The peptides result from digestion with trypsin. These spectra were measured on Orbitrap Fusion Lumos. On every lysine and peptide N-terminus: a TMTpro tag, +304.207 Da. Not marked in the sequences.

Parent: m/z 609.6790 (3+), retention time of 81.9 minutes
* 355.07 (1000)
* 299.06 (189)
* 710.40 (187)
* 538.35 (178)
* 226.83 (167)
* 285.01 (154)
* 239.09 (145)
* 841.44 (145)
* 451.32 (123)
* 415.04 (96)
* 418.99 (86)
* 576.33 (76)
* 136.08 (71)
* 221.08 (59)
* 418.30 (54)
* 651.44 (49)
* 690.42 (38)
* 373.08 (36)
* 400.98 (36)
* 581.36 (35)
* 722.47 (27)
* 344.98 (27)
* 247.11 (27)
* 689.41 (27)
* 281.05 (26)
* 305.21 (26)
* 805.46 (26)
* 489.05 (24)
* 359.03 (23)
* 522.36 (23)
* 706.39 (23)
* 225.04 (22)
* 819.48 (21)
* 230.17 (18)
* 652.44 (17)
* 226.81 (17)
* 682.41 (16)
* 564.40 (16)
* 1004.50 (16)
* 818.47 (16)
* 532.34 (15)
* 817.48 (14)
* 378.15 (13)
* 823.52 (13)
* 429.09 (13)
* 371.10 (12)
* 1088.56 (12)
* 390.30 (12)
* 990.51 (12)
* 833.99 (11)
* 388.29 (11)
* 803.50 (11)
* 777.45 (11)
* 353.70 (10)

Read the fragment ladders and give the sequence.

Neutral mass 1826.015 Da (precursor m/z 609.6790, 3+).

Take water plus a proton (19.018) as the start and read the y series from the C-terminus:
y1 451.32: +432.30 = K(+304.21)
y2 538.35: +87.03 = S
y3 651.44: +113.09 = L/I
y4 722.47: +71.03 = A
y5 823.52: +101.05 = T
Subtract the last y ion from the whole peptide (MH+): 1003.50 = a gap that this step does not resolve

b ions, from the N-terminus, starting at a proton (1.007):
b1 418.30: +417.29 = L/I with the terminal +304.21
b2 581.36: +163.06 = Y
b3 710.40: +129.04 = E
b4 841.44: +131.04 = M
b5 1004.50: +163.06 = Y

Record: peptide IYEMYTAISK, matched; mass 1826.015 Da, calculated. The steps do not tell L from I, so the letters chosen there are not shown by the ladders.

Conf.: near certain, 99%
Fragment annotation: 136.08 [Y immonium] | 305.21 [whole tag] | 390.30 [a1] | 418.30 [b1] | 451.32 [y1] | 538.35 [y2] | 581.36 [b2] | 651.44 [y3] | 682.41 [a3] | 710.40 [b3] | 722.47 [y4] | 823.52 [y5] | 841.44 [b4] | 1004.50 [b5]